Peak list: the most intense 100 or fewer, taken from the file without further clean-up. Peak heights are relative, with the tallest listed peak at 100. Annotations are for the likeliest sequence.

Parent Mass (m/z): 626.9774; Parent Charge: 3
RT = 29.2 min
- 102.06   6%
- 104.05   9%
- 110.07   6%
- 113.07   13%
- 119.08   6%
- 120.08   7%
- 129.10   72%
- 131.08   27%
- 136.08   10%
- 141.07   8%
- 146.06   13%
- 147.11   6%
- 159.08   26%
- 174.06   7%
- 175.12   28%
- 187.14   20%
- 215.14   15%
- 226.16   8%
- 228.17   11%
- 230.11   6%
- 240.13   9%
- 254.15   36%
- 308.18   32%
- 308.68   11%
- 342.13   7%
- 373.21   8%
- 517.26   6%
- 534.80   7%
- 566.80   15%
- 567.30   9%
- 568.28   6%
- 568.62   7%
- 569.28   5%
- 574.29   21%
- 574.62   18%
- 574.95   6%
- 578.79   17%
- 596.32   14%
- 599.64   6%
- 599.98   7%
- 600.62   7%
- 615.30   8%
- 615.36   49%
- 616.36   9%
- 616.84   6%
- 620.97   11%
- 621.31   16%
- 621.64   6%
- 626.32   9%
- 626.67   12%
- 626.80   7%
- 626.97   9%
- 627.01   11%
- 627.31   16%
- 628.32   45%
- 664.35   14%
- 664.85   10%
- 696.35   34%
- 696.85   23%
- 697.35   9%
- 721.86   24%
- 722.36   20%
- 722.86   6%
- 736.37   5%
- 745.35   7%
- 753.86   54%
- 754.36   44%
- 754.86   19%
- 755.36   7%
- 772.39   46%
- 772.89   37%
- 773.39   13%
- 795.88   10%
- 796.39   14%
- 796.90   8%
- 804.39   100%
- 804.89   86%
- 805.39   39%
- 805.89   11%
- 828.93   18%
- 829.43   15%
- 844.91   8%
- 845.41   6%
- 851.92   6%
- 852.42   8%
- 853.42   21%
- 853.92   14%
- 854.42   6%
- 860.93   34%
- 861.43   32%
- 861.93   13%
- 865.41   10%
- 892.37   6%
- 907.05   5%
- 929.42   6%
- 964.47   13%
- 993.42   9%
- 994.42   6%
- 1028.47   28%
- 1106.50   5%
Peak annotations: 804.39 is y13^2 | 804.89 is y13^2+i | 753.86 is y12^2 | 615.36 is y5 | 772.39 is y13-CH4SO^2 | 754.36 is y12^2+i | 805.39 is y13^2+2i | 772.89 is y13-CH4SO^2+i | 254.15 is b3-H2O | 860.93 is y14^2 | 696.35 is y11^2 | 308.18 is y5^2 | 861.43 is y14^2+i | 175.12 is y1 | 131.08 is a2 | 159.08 is b2 | 721.86 is y12-CH4SO^2 | 696.85 is y11^2+i | 574.29 is y14^3 | 722.36 is y12-CH4SO^2+i | 187.14 is int(TL-CO) | 754.86 is y12^2+2i | 574.62 is y14^3+i | 828.93 is y14-CH4SO^2 | 621.31 is precursor-NH3^3 | 566.80 is y9^2 | 215.14 is int(TL) | 829.43 is y14-CH4SO^2+i | 664.35 is y11-CH4SO^2 | 773.39 is y13-CH4SO^2+2i | 861.93 is y14^2+2i | 620.97 is precursor-H2O^3 | 308.68 is y5^2+i | 805.89 is y13^2+3i | 664.85 is y11-CH4SO^2+i | 795.88 is y13-NH3^2 | 697.35 is y11^2+2i | 616.36 is y5+i | 567.30 is y9^2+i | 104.05 is imm. M | 373.21 is b4 | 852.42 is y14-NH3^2 | 141.07 is b2-H2O | 745.35 is y12-NH3^2 | 534.80 is y9-CH4SO^2 | 755.36 is y12^2+3i | 851.92 is y14-H2O^2 | 574.95 is y14^3+2i | 517.26 is y8^2 | 621.64 is precursor-NH3^3+i | 722.86 is y12-CH4SO^2+2i
Suggested sequence: GTLTDC(cam)VVM(ox)RDPNTKR, probability 99%
PTMs: carbamidomethylation on C6 and oxidation on M9
Molecular formula: C75H131N25O27S2
Precursor error: +0.9 ppm
Intensity explained: 67%
Stretches of unproven order: G1-T2, C6-V7, M9-D11, P12-K15

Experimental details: The sample analysed here came from Homo sapiens. The study develops serial RNA interactome capture (serIC), repeated oligo-dT purification of UV-crosslinked poly(A) RNA-protein complexes, and applies it to nuclei of proliferating K562 cells to define the nuclear RNA-binding proteome. UV-crosslinked samples are compared with non-crosslinked controls across several replicate experiments. Whole proteomes of nuclear and cytoplasmic fractions are also measured for protein abundance. Conditions of this sample: strain: K562; material: nuclear fraction; extract: total protein; method: nanoLC-MS/MS Q Exactive Plus, data-dependent. Fragmented using HCD.